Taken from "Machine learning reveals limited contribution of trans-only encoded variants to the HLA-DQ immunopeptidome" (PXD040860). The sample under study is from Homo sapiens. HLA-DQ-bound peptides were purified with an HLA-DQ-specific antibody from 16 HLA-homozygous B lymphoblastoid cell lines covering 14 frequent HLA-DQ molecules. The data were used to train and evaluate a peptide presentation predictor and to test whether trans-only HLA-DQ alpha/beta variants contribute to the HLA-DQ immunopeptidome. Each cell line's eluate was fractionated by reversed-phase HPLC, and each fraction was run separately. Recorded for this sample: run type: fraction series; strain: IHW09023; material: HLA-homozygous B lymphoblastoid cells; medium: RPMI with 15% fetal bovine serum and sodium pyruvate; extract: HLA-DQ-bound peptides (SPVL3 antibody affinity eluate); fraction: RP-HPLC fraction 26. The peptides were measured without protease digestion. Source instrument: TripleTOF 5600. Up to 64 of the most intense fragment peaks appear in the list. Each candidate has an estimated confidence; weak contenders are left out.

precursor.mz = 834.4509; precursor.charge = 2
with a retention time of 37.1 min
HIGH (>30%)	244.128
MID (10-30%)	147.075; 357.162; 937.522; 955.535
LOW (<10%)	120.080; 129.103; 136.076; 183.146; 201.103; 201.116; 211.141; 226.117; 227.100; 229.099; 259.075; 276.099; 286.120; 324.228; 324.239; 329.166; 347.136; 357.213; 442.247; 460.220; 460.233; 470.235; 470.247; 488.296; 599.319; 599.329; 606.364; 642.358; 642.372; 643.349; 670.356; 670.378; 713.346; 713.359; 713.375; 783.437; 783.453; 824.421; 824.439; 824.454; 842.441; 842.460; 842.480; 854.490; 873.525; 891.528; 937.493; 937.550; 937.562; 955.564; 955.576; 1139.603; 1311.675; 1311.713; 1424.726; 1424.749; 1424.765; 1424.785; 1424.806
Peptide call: ATPLLM(ox)QALPMGALPQ, probability 90%
Theoretical neutral mass: 1666.8786 Da
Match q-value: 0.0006
Source protein: HLA class II histocompatibility antigen gamma chain (CD74, P04233)
Species: Homo sapiens
Neutral mass: 1666.887 Da
Explained peaks:
mz,ion
147.075,y1
183.146,int PL-CO
201.103,int PM-CO
211.141,int PL
226.117,y2-H2O
227.100,y2-NH3
229.099,int PM
244.128,y2
276.099,int M(ox)Q
286.120,int PMG
324.228,int PLL
347.136,int M(ox)QA
357.162,int PMGA
357.213,y3
460.220,int LM(ox)QA
470.247,int PMGAL
599.319,int PLLM(ox)Q
643.349,b6
670.356,int PLLM(ox)QA
713.359,y7
824.439,b8-H2O
842.441,b8
891.528,b9-CH4SO
937.522,b9-H2O
955.535,b9
1311.675,b13
1424.765,b14